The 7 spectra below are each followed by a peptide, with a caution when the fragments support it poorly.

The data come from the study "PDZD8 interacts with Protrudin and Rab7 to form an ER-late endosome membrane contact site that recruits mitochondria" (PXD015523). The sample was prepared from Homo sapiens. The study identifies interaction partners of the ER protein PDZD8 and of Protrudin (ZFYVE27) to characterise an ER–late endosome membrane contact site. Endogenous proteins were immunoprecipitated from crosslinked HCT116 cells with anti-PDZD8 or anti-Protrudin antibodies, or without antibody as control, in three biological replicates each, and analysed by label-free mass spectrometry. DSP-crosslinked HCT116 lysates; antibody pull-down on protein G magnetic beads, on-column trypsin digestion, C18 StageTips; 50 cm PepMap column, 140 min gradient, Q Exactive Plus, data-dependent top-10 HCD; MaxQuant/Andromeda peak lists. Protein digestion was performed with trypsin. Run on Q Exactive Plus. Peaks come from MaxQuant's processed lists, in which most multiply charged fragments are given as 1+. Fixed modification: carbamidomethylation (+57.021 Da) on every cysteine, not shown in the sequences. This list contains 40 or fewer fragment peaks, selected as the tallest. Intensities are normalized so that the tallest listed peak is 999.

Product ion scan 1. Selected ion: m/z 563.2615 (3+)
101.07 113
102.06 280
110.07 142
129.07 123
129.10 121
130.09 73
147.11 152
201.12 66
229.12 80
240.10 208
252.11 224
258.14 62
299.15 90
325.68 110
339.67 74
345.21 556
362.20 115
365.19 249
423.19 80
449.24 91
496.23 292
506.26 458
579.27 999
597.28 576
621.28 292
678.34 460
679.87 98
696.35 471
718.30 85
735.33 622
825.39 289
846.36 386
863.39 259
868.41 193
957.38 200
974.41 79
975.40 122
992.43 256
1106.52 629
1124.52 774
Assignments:
y(1) 147.11
y(3) 362.20
y(4) 449.24
y(5) 506.26
y(6) 621.28
y(7) 735.33
y(8) 863.39
y(9) 992.43
b(2) 252.11
b(3) 365.19
b(4) 496.23
b(5) 597.28
b(5)++ 299.15
b(6) 696.35
b(7) 825.39
y(1)-H2O 129.10
y(1)-NH3 130.09
y(2)-NH3 258.14
y(7)-NH3 718.30
y(8)-NH3 846.36
y(8)-H2O++ 423.19
y(9)-H2O 974.41
y(9)-NH3 975.40
b(5)-H2O 579.27
b(6)-H2O 678.34
b(6)-H2O++ 339.67
int(TV) 201.12
int(VE) 229.12
imm Q 101.07
imm E 102.06
imm H 110.07
ID: HNLMTVEQNN[+0.9840]GSSQK, probability 0.99
Formula: C67H110N22O27S
Precursor error: -0.3 ppm
Organism: Homo sapiens

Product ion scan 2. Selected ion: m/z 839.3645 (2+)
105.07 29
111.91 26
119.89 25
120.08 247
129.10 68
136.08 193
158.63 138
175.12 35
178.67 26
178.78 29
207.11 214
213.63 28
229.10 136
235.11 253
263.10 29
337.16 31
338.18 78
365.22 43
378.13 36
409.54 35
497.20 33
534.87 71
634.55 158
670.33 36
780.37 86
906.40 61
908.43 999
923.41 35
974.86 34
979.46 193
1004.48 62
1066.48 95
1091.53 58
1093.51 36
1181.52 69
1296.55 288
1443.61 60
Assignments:
y(1) 175.12
y(2) 338.18
y(7) 908.43
y(8) 979.46
y(9) 1066.48
y(10) 1181.52
y(11) 1296.55
y(12) 1443.61
b(2) 235.11
b(4) 497.20
a(2) 207.11
int(FD) 263.10
int(FDD) 378.13
imm F 120.08
imm Y 136.08
ID: YAFDDSAPNEMVYR, probability 0.99
Formula: C74H104N18O25S
Precursor error: +0.2 ppm
Organism: Homo sapiens

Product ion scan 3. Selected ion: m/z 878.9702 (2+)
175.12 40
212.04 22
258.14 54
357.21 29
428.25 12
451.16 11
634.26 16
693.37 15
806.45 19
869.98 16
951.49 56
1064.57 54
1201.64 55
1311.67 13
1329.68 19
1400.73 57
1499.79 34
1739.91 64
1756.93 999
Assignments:
y(1) 175.12
y(8) 951.49
y(9) 1064.57
y(10) 1201.64
y(11) 1329.68
y(12) 1400.73
y(13) 1499.79
b(3) 258.14
b(4) 357.21
b(5) 428.25
b(7) 693.37
b(8) 806.45
y(11)-H2O 1311.67
prec 1756.93
ID: SAVVAQHLTNTVFVDR, probability 0.90
Formula: C77H125N23O24
Precursor error: -0.5 ppm
Organism: Homo sapiens

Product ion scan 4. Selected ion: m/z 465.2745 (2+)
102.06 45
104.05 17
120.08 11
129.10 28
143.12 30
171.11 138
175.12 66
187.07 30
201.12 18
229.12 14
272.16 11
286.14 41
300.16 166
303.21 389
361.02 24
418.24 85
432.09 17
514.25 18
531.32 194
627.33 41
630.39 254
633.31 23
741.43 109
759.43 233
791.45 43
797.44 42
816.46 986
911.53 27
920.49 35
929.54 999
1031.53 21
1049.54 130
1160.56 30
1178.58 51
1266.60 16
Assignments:
y(1) 175.12
y(2) 303.21
y(3) 418.24
y(4) 531.32
y(5) 630.39
y(6) 759.43
y(7) 816.46
b(2) 171.11
b(3) 300.16
b(6) 627.33
y(6)-H2O 741.43
a(2) 143.12
a(3) 272.16
prec 929.54
int(GE) 187.07
int(EV-CO) 201.12
int(EV) 229.12
int(GEV) 286.14
imm E 102.06
ID: IGEVLDKR, probability 0.99
Formula: C40H72N12O13
Precursor error: +0.3 ppm
Organism: Homo sapiens

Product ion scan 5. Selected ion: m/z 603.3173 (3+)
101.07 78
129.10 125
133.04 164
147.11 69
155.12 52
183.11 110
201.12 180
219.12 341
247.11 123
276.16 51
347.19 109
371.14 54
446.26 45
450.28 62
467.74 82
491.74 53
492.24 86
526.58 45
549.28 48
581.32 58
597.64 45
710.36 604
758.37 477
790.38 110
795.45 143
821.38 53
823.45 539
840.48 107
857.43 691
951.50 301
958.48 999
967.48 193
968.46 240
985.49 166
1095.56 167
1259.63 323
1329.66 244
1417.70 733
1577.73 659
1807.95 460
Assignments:
y(1) 147.11
y(2) 276.16
y(3) 347.19
y(4) 446.26
y(8) 758.37
y(9) 857.43
y(10) 985.49
b(4) 450.28
b(5) 581.32
b(6) 710.36
b(7) 823.45
b(8) 951.50
y(1)-H2O 129.10
y(10)-H2O 967.48
y(10)-NH3 968.46
b(2)-NH3 183.11
b(8)-NH3++ 467.74
a(7) 795.45
prec-NH3+++ 597.64
int(TV) 201.12
imm Q 101.07
ID: KAHLMEIQVN[-17.0265]GGTVAEK, probability 0.70

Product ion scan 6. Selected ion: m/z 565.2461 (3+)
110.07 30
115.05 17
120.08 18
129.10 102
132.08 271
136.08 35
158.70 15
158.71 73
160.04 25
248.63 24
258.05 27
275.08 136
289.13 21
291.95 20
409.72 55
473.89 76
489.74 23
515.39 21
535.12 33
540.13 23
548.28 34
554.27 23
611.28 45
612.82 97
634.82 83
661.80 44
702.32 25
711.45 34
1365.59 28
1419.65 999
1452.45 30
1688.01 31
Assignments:
y(11)++ 611.28
y(12)++ 661.80
y(13) 1419.65
y(13)+++ 473.89
b(2) 275.08
b(2)-NH3 258.05
imm F 120.08
ID: NCPTN[+0.9840]GDKNFESGPR, probability 0.30 / NCPTNGDKN[+0.9840]FESGPR, probability 0.25
Localization is not certain.

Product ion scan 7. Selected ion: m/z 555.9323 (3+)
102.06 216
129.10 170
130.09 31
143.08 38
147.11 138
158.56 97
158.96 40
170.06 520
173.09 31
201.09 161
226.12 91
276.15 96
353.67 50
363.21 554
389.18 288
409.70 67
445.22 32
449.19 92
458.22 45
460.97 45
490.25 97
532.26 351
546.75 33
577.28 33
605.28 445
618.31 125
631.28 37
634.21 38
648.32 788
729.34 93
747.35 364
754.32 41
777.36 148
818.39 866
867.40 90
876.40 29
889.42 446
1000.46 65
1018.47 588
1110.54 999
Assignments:
y(1) 147.11
y(7) 777.36
y(7)++ 389.18
b(3) 449.19
b(5) 605.28
b(7) 818.39
b(8) 889.42
y(1)-H2O 129.10
y(1)-NH3 130.09
a(5) 577.28
imm E 102.06
ID: ASS[+203.0794]VGNVADSTEPTK, probability 0.20 / AS[+203.0794]SVGNVADSTEPTK, probability 0.20
Localization is not certain.